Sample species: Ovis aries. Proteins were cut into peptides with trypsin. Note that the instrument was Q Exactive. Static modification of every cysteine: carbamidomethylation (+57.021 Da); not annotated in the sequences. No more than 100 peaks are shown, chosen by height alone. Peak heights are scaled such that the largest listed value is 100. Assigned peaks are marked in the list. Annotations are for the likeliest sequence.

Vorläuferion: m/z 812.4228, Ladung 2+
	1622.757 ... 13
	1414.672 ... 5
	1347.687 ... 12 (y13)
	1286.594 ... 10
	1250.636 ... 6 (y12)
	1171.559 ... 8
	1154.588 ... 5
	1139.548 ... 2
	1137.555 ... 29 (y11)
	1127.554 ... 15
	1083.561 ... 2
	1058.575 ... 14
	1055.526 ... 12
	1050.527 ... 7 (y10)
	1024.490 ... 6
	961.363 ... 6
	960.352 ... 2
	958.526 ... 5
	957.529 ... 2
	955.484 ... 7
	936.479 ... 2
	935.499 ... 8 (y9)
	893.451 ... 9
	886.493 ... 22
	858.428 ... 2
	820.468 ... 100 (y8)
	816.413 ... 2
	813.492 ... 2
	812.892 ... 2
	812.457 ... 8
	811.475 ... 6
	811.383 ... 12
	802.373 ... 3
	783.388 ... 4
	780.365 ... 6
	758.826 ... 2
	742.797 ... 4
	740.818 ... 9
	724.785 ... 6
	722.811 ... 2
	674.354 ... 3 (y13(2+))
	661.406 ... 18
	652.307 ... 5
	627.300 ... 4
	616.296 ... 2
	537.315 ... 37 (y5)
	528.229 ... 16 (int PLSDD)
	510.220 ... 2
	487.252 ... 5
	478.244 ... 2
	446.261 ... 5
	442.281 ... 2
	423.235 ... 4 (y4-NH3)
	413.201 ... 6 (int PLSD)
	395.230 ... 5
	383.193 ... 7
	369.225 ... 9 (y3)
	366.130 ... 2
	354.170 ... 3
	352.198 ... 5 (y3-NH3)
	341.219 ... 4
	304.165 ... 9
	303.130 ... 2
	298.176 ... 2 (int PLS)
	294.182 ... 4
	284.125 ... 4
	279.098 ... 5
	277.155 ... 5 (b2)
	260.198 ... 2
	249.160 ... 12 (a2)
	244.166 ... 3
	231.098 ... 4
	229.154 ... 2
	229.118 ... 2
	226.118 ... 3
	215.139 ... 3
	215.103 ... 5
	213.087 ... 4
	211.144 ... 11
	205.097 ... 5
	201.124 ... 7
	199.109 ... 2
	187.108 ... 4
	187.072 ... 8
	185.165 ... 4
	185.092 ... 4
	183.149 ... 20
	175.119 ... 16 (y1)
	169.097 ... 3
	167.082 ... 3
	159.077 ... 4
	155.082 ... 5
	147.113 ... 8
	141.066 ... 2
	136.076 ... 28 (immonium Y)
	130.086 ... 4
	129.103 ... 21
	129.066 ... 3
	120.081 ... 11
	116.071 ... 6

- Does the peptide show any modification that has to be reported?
  No modification to report.

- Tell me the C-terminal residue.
  R (arginine).

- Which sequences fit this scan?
  IYPLSDDPSVPAPPR (99%)

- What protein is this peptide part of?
  Myoferlin (JEQ12_011508, A0A835ZJN5), residues 1545 to 1559; it is shared, with other genes numbering 1.